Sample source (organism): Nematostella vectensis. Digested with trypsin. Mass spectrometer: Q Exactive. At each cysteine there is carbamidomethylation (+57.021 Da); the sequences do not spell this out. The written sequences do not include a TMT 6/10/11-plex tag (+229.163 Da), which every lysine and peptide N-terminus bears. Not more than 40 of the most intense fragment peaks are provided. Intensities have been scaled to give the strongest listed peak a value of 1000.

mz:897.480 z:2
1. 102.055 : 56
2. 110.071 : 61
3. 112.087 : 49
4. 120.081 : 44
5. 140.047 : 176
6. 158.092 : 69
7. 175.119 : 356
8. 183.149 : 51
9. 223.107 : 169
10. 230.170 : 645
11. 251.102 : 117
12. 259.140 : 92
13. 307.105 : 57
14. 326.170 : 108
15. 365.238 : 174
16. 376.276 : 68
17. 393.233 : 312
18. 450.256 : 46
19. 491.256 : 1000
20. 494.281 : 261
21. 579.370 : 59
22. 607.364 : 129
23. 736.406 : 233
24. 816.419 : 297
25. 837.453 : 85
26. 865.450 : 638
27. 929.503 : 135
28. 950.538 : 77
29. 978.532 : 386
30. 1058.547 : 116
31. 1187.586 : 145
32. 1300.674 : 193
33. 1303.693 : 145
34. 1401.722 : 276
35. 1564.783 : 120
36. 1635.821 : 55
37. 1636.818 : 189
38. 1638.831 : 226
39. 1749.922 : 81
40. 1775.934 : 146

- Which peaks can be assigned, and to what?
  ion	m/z
y1 +R	175.119
y5	491.256
y8 +PLD	816.419
y9 +I	929.503
y10 +E	1058.547
y11 +E	1187.586
y12 +I	1300.674
y13 +T	1401.722
b1 +Y	393.233
b2 +T	494.281
b3 +I	607.364
b4 +E	736.406
b5 +E	865.450
b6 +I	978.532
b9 +PLD	1303.693
y1-NH3	158.092
y2-NH3	259.140
a1	365.238
a3	579.370
a5	837.453
a6	950.538
internal-PLD	326.170
imm E	102.055
imm R-NH3	112.087
tag ion	230.170

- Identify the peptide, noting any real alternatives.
  YTIEEIPLDSGATR [99%]